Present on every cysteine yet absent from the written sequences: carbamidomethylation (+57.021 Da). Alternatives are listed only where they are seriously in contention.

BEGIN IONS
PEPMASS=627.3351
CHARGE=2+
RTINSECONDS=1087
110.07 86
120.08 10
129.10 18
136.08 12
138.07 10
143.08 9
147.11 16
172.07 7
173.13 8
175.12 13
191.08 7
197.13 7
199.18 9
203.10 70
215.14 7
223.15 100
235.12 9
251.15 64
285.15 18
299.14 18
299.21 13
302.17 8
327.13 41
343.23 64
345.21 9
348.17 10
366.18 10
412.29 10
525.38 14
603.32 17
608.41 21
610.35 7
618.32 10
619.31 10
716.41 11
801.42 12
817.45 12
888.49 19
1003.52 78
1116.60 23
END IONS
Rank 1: HIDATLGSGNLR
Chance of being right: 0.99
Could also be: none
Modified residues: none
Calculated monoisotopic mass: 1252.6524 Da
Precursor mass error: +2.6 ppm
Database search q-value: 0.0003
Stretches of unproven order: G7-L11
Fragment annotation: H immonium (110.07) | int GN (172.07) | y1 (175.12) | int TL-H2O (197.13) | int TL (215.14) | a2 (223.15) | b2 (251.15) | int GNL (285.15) | b3-H2O (348.17) | b3 (366.18) | y6 (603.32) | p-H2O++ (618.32) | y7 (716.41) | y8 (817.45) | y9 (888.49) | y10 (1003.52) | y11 (1116.60)

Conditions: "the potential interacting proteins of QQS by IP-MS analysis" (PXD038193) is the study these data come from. Sample species: Arabidopsis thaliana. Protein cleavage by trypsin. Data were collected with HCD fragmentation on LTQ.